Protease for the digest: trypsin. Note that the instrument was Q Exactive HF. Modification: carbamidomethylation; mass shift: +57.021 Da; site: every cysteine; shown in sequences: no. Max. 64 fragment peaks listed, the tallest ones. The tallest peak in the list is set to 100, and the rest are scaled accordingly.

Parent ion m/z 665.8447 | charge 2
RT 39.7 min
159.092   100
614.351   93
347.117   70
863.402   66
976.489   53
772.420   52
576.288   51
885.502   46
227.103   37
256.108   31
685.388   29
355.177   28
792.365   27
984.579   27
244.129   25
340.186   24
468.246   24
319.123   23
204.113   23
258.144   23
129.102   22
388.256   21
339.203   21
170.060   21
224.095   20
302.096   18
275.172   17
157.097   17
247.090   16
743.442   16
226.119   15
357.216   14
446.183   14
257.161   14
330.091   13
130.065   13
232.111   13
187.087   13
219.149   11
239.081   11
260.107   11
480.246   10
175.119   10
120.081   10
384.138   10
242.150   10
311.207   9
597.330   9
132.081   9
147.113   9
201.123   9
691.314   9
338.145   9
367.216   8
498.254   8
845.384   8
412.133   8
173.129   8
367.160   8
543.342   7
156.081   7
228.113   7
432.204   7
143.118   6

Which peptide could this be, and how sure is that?
WCVLSAPEIQK
Est. probability: 99%

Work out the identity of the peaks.
147.113 = y1 | 275.172 = y2 | 388.256 = y3 | 614.351 = y5 | 685.388 = y6 | 772.420 = y7 | 885.502 = y8 | 984.579 = y9 | 347.117 = b2 | 446.183 = b3 | 129.102 = y1-H2O | 257.161 = y2-H2O | 258.144 = y2-NH3 | 597.330 = y5-NH3 | 319.123 = a2 | 340.186 = PEI internal | 468.246 = PEIQ internal | 159.092 = Imm-W

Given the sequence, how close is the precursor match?
Error -0.2 ppm vs. calculated m/z 665.8448.

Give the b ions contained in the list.
b2 and b3.

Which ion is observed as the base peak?
The ion Imm-W gives the peak at m/z 159.092; it corresponds to the immonium ion of tryptophan.